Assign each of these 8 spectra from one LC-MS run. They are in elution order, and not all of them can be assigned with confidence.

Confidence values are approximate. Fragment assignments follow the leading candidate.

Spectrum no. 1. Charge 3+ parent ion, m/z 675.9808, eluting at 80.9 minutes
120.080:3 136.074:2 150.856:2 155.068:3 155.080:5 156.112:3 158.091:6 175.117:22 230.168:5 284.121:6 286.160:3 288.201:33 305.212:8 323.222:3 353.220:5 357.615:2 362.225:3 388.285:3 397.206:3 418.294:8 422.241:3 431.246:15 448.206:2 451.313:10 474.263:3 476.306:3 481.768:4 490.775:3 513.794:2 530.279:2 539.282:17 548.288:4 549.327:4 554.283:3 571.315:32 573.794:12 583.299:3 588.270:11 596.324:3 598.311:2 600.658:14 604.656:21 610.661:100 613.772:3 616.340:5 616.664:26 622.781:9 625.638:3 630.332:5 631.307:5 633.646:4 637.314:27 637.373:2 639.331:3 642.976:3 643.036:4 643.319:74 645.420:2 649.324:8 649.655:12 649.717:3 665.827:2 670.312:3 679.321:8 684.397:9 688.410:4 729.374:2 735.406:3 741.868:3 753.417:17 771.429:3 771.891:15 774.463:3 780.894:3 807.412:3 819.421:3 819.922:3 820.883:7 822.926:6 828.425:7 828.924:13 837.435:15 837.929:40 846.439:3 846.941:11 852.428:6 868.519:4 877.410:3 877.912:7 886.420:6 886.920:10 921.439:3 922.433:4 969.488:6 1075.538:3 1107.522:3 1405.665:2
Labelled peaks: y1 +R (175.117), y2 +L (288.201), y4 +GE (474.263), y5 +P (571.315), y5++ (286.160), y6 +L (684.397), b1 +(+304.21)-L (418.294), b3++ +MR (353.220), b7++ (588.270), y1-NH3 (158.091), y5-NH3 (554.283), y7-H3PO4 (753.417), y9-H3PO4 (969.488), b3-NH3 (688.410), b5-H3PO4++ (431.246), b6-H3PO4++ (481.768), b7-H3PO4++ (539.282), b8-H3PO4++ (622.781), b9-H3PO4++ (679.321), b12-H3PO4++ (820.883), precursor-H3PO4+++ (643.319), internal PGE (284.121), internal LPGE (397.206), cleaved tag (305.212)
Matches: {"(+304.21)-LMRSS(+79.97)TDS(+79.97)LPGELR": 0.65, "(+304.21)-LMRS(+79.97)STDS(+79.97)LPGELR": 0.35}
Localization is not certain.
Protein: Nuclear receptor coactivator 5 (NCOA5, Q2KHX5) | Protein's organism: Bos taurus

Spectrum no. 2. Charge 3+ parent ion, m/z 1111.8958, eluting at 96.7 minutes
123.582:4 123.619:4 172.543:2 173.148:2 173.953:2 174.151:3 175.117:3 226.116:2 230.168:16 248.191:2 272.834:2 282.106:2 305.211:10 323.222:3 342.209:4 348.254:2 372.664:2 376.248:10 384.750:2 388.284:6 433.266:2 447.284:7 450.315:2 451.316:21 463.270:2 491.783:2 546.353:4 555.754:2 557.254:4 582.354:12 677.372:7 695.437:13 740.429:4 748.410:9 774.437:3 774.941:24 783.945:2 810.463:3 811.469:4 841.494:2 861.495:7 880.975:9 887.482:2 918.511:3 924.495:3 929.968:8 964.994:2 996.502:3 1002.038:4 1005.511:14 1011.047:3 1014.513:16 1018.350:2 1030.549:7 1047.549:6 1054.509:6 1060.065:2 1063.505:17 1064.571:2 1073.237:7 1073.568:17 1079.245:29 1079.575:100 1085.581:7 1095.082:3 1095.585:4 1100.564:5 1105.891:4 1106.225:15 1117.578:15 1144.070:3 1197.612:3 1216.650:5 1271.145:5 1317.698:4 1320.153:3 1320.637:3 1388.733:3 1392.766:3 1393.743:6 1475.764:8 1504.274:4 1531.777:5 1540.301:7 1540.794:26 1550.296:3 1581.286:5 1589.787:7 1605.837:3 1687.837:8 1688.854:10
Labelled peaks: y1 +K(+304.21) (451.316), y2 +M (582.354), y3 +I (695.437), y4 +D (810.463), y6 +GY (1030.549), y7 +S (1117.578), y8 +V (1216.650), y9 +T (1317.698), y10 +A (1388.733), y11 +S (1475.764), y13 +PD (1687.837), y15++ +K(+304.21)S(+79.97) (1144.070), b1 +(+304.21)-A (376.248), b2 +A (447.284), b4 +TE (677.372), b5 +A (748.410), b6 +L (861.495), b7 +G (918.511), b8 +E (1047.549), b9++ +K(+304.21) (740.429), b12++ +S(+79.97)PD (929.968), y15-H3PO4++ (1095.082), y19-NH3++ (1320.637), b10-H3PO4++ (774.941), b12-H3PO4++ (880.975), b13-H3PO4++ (924.495), b16-H3PO4++ (1060.065), b20-H3PO4++ (1271.145), a1 (348.254), precursor-H3PO4+++ (1079.245), precursor-H2O+++ (1105.891), precursor-NH3+++ (1106.225), cleaved tag (305.211), y4 M+1 (811.469), precursor-H3PO4+++ M+1 (1079.575), y15-H3PO4++ M+1 (1095.585), y13 M+1 (1688.854)
Matches: {"(+304.21)-AATEALGEK(+304.21)S(+79.97)PDSATVSGYDIMK(+304.21)": 0.99}
Formula: C123[13C]21H237N28[15N]6O50PS | Intensity explained: 59% | Cleavages seen: 19 of 22 | Protein: Myosin phosphatase Rho-interacting protein (MPRIP, Q6WCQ1) | Protein's organism: Homo sapiens | Stretches of unproven order: T3-E4, P11-D12, G18-Y19

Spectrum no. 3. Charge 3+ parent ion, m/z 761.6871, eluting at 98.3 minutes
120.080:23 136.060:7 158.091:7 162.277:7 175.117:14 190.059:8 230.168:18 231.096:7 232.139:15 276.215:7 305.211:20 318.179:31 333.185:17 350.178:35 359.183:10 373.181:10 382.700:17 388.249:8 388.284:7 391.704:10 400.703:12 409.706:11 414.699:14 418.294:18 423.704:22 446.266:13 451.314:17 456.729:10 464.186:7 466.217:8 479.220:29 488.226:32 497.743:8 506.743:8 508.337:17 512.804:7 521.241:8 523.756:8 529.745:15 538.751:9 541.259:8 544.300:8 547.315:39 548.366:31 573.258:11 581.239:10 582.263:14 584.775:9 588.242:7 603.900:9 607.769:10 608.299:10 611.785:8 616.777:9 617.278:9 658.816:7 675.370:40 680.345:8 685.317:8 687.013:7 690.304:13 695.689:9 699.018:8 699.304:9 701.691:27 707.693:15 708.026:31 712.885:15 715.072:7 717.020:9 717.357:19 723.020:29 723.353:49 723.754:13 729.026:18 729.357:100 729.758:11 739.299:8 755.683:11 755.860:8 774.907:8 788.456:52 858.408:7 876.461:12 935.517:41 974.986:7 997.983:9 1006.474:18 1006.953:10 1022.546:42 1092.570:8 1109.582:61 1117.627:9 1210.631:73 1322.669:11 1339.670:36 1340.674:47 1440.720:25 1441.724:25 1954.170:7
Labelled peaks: y1 +R (175.117), y2 +G (232.139), y3 +T (333.185), y4 +L (446.266), y5 +T (547.315), y6 +Q (675.370), y7 +L (788.456), y8 +F (935.517), y9 +S (1022.546), y10 +S (1109.582), y11 +T (1210.631), y12 +E (1339.670), y13 +T (1440.720), y1-NH3 (158.091), b3-H3PO4 (608.299), b4-H3PO4++ (373.181), b5-H3PO4++ (423.704), b6-H3PO4++ (488.226), b7-H3PO4++ (538.751), b8-H3PO4++ (582.263), b10-H2O++ (739.299), b11-H3PO4++ (755.860), precursor-H3PO4+++ (729.026), precursor-H2O+++ (755.683), imm F (120.080), cleaved tag (305.211), y12 M+1 (1340.674), y13 M+1 (1441.724)
Matches: {"(+304.21)-M(+15.99)S(+79.97)SHTETSSFLQTLTGR": 0.55, "(+304.21)-M(+15.99)SS(+79.97)HTETSSFLQTLTGR": 0.45}
Localization is not certain.

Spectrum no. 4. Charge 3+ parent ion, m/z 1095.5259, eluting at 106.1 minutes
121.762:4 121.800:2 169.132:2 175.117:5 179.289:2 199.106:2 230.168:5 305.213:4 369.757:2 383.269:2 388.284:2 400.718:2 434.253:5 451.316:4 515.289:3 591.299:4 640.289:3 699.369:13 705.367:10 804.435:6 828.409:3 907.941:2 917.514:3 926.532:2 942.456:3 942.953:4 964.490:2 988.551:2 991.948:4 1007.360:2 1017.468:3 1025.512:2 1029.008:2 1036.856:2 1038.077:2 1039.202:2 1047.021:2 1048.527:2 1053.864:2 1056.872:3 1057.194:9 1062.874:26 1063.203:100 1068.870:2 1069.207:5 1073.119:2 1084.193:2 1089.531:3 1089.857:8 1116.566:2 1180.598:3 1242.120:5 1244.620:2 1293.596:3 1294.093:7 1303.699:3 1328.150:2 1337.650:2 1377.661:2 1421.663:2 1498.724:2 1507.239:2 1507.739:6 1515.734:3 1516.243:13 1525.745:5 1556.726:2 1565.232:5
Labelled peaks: y1 +R (175.117), y5 (515.289), y7 +PS (699.369), y8 +E (828.409), y11++ +RS(+79.97)Q (640.289), b1 +(+304.21)-E (434.253), b4 +VGD (705.367), b5 +V (804.435), b6 +I (917.514), b7 +A (988.551), b10 +LSD (1303.699), b22++ (1293.596), y11-H3PO4++ (591.299), y19-H3PO4++ (942.456), b22-H3PO4++ (1244.620), precursor-H3PO4+++ (1062.874), precursor-H2O+++ (1089.531), precursor-NH3+++ (1089.857), cleaved tag (305.213), y19-H3PO4++ M+1 (942.953), b22++ M+1 (1294.093)
Matches: {"(+304.21)-EVGDVIALSDITSSGAADRS(+79.97)QEPSPVGSR": 0.90}
Formula: C127[13C]7H224N37[15N]2O54P | Intensity explained: 33% | Cleavages seen: 11 of 28 | Protein: Protein Aster-A (GRAMD1A, Q96CP6) | Protein's organism: Homo sapiens | Stretches of unproven order: V2-D4, L8-D10, I11-D18, R19-Q21, P23-S24, P25-S28

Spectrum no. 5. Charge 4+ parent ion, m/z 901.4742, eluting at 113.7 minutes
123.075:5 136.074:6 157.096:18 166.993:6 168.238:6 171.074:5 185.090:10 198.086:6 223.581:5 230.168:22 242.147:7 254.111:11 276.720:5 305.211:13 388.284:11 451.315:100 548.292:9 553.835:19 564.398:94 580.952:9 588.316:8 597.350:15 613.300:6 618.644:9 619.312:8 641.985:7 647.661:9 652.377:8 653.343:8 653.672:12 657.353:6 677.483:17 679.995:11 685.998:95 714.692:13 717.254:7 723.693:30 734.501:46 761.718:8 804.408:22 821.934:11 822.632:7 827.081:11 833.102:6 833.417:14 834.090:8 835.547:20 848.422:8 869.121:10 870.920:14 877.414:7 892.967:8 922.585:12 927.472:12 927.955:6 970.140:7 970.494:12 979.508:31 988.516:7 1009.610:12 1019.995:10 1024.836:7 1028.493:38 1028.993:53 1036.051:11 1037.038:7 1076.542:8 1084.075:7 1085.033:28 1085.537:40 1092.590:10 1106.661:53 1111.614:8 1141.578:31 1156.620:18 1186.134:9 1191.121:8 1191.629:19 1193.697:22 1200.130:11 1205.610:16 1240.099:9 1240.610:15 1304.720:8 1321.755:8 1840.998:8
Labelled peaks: y1 +K(+304.21) (451.315), y2 +L (564.398), y3 +L (677.483), y4 +G (734.501), y5 +T (835.547), y6 +S (922.585), y7 +S (1009.610), y8 +P (1106.661), y8++ (553.835), y9 +S (1193.697), y9++ (597.350), y10 +Q (1321.755), b4++ (588.316), b10++ (870.920), b10+++ (580.952), b11++ +L (927.472), b11+++ (618.644), b12+++ +S (647.661), b13++ +D (1028.493), b13+++ (685.998), b14++ +I (1085.033), b14+++ (723.693), b15++ +I (1141.578), b16++ +Q (1205.610), y10-NH3 (1304.720), y10-H2O++ (652.377), b10-H3PO4++ (821.934), b13-H3PO4++ (979.508), b14-H3PO4++ (1036.051), b15-H3PO4++ (1092.590), b16-H3PO4++ (1156.620), b17-H3PO4++ (1200.130), b17-H2O++ (1240.099), b17-NH3++ (1240.610), internal SP-CO (157.096), internal SP (185.090), internal IQ (242.147), imm Y (136.074), cleaved tag (305.211), b13++ M+1 (1028.993), b14++ M+1 (1085.537)
Matches: {"(+304.21)-K(+304.21)RS(+79.97)DSSGGYNLSDIIQSPSSTGLLK(+304.21)": 0.45, "(+304.21)-K(+304.21)RSDSS(+79.97)GGYNLSDIIQSPSSTGLLK(+304.21)": 0.30, "(+304.21)-K(+304.21)RSDS(+79.97)SGGYNLSDIIQSPSSTGLLK(+304.21)": 0.25}
Localization is not certain.
Protein: Inhibitor of Bruton tyrosine kinase (IBTK, Q9P2D0) | Protein's organism: Homo sapiens

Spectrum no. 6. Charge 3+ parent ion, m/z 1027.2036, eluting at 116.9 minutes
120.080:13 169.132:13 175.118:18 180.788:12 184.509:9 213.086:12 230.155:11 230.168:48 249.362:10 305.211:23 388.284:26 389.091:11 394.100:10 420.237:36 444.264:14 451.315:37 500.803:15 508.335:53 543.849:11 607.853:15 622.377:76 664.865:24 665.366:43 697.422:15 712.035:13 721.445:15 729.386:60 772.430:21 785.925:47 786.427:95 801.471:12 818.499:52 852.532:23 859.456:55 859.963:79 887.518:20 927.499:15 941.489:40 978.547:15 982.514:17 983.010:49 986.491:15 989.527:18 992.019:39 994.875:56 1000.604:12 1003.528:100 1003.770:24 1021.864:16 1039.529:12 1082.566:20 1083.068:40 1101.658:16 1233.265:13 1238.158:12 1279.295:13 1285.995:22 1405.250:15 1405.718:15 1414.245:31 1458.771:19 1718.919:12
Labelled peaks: y1 +K(+304.21) (451.315), y2 +G (508.335), y3 +N (622.377), y4 +V (721.445), y5 +P (818.499), b1 +(+304.21)-D (420.237), b2 +K(+304.21) (852.532), b6++ (664.865), b7++ +E (729.386), b8++ +I (785.925), b9++ +F (859.456), y5-NH3 (801.471), y6-H3PO4 (887.518), y6-H3PO4++ (444.264), y7-H3PO4 (1000.604), y7-H3PO4++ (500.803), y8-H3PO4 (1101.658), b11-H2O++ (982.514), b11-NH3++ (983.010), b12-NH3++ (1039.529), b13-H3PO4++ (1082.566), imm F (120.080), cleaved tag (305.211), b9++ M+1 (859.963), b13-H3PO4++ M+1 (1083.068)
Matches: {"(+304.21)-DK(+304.21)PTYDEIFYTLS(+79.97)PVNGK(+304.21)": 0.99}
Formula: C120[13C]21H219N24[15N]6O43P | Intensity explained: 48% | Cleavages seen: 11 of 17 | Stretches of unproven order: P3-D6, Y10-S13

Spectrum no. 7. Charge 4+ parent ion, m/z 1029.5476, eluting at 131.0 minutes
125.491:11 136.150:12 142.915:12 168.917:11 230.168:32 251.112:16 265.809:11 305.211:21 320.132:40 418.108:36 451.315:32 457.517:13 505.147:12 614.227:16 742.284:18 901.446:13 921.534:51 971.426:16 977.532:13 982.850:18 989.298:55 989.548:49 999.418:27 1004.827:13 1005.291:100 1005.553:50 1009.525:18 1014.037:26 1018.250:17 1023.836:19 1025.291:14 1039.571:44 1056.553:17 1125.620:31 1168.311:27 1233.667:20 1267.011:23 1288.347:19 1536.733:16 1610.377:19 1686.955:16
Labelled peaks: y1 +K(+304.21) (451.315), y10++ (921.534), y19+++ (1039.571), b2 +(+42.01)-AH (251.112), b3 +S(+79.97) (418.108), b5 +PV (614.227), b6 +Q (742.284), b9 +SGL (999.418), b3-H3PO4 (320.132), b9-H3PO4 (901.446), a9 (971.426), cleaved tag (305.211)
Matches: {"(+42.01)-AHS(+79.97)PVQSGLPGM(+15.99)QNLK(+304.21)ADPEELFTK(+304.21)LEK(+304.21)": 0.90}
Formula: C161[13C]21H296N39[15N]6O57PS | Intensity explained: 32% | Cleavages seen: 7 of 27 | Stretches of unproven order: A1-H2, P4-V5, S7-L9, P10-D18, P19-E27

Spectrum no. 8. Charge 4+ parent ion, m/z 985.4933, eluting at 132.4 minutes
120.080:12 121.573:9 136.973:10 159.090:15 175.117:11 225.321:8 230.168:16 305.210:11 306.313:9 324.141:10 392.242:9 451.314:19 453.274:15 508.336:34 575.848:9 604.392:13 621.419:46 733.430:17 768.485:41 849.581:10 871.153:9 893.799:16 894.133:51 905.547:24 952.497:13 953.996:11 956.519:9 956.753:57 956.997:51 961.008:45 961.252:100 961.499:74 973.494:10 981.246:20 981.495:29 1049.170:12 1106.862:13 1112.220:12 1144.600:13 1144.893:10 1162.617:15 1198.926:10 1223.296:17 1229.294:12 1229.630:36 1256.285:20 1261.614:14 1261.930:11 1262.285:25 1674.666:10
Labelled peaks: y1 +K(+304.21) (451.314), y2 +G (508.336), y3 +L (621.419), y4 +F (768.485), y5 +H (905.547), y5++ (453.274), y17+++ (893.799), b1 +(+304.21)-S (392.242), b3 +LV (604.392), b4 +E (733.430), b12++ (952.497), b23+++ (1106.862), b6-H2O (981.495), b9-H3PO4 (1162.617), precursor-H3PO4++++ (961.008), precursor-NH3++++ (981.246), imm F (120.080), imm W (159.090), cleaved tag (305.210), y17+++ M+1 (894.133), precursor-H3PO4++++ M+1 (961.252), precursor-H3PO4++++ M+2 (961.499)
Matches: {"(+304.21)-SLVES(+79.97)VSSSPNK(+304.21)ESNEEEQVWHFLGK(+304.21)": 0.50, "(+304.21)-SLVESVSSS(+79.97)PNK(+304.21)ESNEEEQVWHFLGK(+304.21)": 0.20, "(+304.21)-SLVESVS(+79.97)SSPNK(+304.21)ESNEEEQVWHFLGK(+304.21)": 0.10, "(+304.21)-SLVESVSS(+79.97)SPNK(+304.21)ESNEEEQVWHFLGK(+304.21)": 0.10}
Localization is not certain.
Protein: Inorganic pyrophosphatase 2, mitochondrial (PPA2, Q9H2U2) | Protein's organism: Homo sapiens

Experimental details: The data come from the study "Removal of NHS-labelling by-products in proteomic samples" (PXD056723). Species in the dataset: Homo sapiens and Bos taurus. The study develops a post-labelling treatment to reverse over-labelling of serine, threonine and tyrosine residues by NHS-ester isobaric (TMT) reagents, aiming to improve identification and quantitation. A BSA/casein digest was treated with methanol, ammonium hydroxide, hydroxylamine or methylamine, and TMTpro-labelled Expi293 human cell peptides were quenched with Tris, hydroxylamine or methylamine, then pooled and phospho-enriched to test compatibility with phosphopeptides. Experimental condition: strain: Expi293; material: cell line tryptic peptides; treatment: pooled quench conditions; extract: phosphopeptide enriched (Zr IMAC); pooled channels: Tris, hydroxylamine, methylamine quench. Peptides were produced with trypsin as the protease. The peptide ions were fragmented by HCD; the mass spectrometer was Orbitrap Ascend.